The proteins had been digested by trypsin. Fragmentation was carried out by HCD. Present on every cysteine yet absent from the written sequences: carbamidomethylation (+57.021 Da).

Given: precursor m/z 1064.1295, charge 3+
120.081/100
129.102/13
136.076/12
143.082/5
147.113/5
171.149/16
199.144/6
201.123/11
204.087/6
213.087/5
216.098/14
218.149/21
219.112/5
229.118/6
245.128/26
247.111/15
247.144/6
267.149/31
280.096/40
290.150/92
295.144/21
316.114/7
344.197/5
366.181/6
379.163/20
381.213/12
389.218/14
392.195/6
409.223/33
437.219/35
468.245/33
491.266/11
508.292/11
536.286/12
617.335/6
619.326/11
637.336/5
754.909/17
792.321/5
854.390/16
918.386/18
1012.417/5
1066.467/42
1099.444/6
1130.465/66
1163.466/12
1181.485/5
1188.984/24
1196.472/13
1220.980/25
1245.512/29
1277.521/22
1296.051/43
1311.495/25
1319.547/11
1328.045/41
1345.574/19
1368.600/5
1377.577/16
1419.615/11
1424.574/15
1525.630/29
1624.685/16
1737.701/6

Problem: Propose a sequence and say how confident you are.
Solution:
1) AAFFVTLDETEEGYRSEDPDTSM[Oxidation]DSYAK (very high)

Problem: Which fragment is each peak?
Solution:
| m/z | ion |
|---|---|
| 120.08 | F immonium |
| 129.10 | y1-H2O |
| 136.08 | Y immonium |
| 143.08 | b2 |
| 147.11 | y1 |
| 201.12 | y2-NH3 |
| 213.09 | DP internal |
| 218.15 | y2 |
| 219.11 | AF internal |
| 229.12 | LD internal |
| 247.14 | FV internal |
| 267.15 | FF-CO internal |
| 290.15 | b3 |
| 295.14 | FF internal |
| 316.11 | EEG internal |
| 366.18 | AFF internal |
| 381.21 | y3 |
| 409.22 | a4 |
| 437.22 | b4 |
| 468.25 | y4 |
| 508.29 | a5 |
| 536.29 | b5 |
| 619.33 | b6-H2O |
| 637.34 | b6 |
| 854.39 | y8-CH4SO |
| 918.39 | y8 |
| 1066.47 | y10-CH4SO |
| 1130.47 | y10 |
| 1163.47 | y20(2+) |
| 1188.98 | y21-CH4SO(2+) |
| 1220.98 | y21(2+) |
| 1277.52 | y22(2+) |
| 1296.05 | b23-NH3(2+) |
| 1328.05 | y23(2+) |
| 1345.57 | y24-CH4SO(2+) |
| 1377.58 | y24(2+) |

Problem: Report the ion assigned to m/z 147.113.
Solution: The peak at m/z 147.113 is the ion y1, which here means the last residue (K), charge 1+.

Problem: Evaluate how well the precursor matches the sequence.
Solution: The m/z calculates to 1064.1276, so the error is +1.8 ppm.

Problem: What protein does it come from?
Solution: Carnitine O-palmitoyltransferase 1, liver isoform (CPT1A, P50416, Homo sapiens), residues 414 to 441.

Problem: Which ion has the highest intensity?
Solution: m/z: 120.081 | Ion: F immonium | Description: the immonium ion of phenylalanine